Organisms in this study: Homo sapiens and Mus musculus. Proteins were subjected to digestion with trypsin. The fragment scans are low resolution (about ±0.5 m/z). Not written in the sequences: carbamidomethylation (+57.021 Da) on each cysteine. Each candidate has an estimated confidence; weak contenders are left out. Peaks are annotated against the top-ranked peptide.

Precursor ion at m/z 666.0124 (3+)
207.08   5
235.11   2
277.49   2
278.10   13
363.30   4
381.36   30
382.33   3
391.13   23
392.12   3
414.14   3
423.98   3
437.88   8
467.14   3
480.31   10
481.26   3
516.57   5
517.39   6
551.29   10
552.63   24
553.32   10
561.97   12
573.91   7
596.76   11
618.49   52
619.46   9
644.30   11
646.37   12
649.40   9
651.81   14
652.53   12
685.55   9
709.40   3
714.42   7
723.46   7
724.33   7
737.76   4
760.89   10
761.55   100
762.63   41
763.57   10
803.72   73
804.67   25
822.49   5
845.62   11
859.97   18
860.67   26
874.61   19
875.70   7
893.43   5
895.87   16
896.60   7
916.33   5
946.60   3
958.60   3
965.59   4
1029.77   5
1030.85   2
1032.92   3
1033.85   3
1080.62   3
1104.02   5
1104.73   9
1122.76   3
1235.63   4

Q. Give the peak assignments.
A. 381.36 y3 +M(+15.99)SK; 480.31 y4 +V; 761.55 y7 +PAL; 874.61 y8 +L; 437.88 y8^2; 552.63 y11^2 +ASA; 644.30 y13^2 +LA; 723.46 y15^2 +SA; 803.72 y16^2 +C; 859.97 y17^2 +I; 895.87 y18^2 +A; 207.08 b1 +(+43.01)-Y; 278.10 b2 +A; 391.13 b3 +I; 551.29 b4 +C; 709.40 b6 +SA; 822.49 b7 +L; 893.43 b8 +A; 1122.76 b11 +ASA; 561.97 b11^2; 1235.63 b12 +L; 618.49 b12^2; 646.37 y6-18; 946.60 b9-18; 382.33 y3 13C; 392.12 b3 13C; 481.26 y4 13C; 762.63 y7 13C; 875.70 y8 13C

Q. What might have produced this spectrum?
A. (+43.01)-YAICSALAASALPALVM(+15.99)SK (confidence 85%)

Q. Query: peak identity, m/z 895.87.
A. Peak at m/z 895.87, assigned y18^2: the last 18 residues (AICSALAASALPALVMSK), charge 2+.